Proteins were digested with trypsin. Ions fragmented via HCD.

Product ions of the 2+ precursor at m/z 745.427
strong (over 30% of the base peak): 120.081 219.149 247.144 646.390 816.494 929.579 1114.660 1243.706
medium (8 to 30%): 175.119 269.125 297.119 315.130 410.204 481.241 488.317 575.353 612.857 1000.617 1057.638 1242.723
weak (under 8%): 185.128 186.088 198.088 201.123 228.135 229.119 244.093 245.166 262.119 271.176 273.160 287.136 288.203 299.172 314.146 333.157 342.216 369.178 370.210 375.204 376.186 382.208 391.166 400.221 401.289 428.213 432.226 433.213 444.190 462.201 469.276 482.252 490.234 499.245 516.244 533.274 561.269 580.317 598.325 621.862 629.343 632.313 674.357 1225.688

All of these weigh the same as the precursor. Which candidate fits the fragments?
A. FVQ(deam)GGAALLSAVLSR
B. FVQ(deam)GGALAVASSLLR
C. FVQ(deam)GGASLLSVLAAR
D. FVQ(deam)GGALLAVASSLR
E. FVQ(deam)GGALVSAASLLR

The answer is B. Count of matched b and y ions: 12 for A, 18 for B, 11 for C, 14 for D and 16 for E.

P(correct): 90%
Labelled peaks: F immonium 120.08, y1 175.12, AL internal 185.13, GGA internal 186.09, SL internal 201.12, a2 219.15, VQ(deam) internal 229.12, Q(deam)GG internal 244.09, b2 247.14, y2-NH3 271.18, y2 288.20, GGAL internal 299.17, Q(deam)GGA internal 315.13, b3 376.19, y3 401.29, b4 433.21, y4 488.32, b5 490.23, a6 533.27, b6 561.27, y5 575.35, y6 646.39, b7 674.36, y8 816.49, y9 929.58, y10 1000.62, y11 1057.64, y12 1114.66, y13-H2O 1225.69, y13 1243.71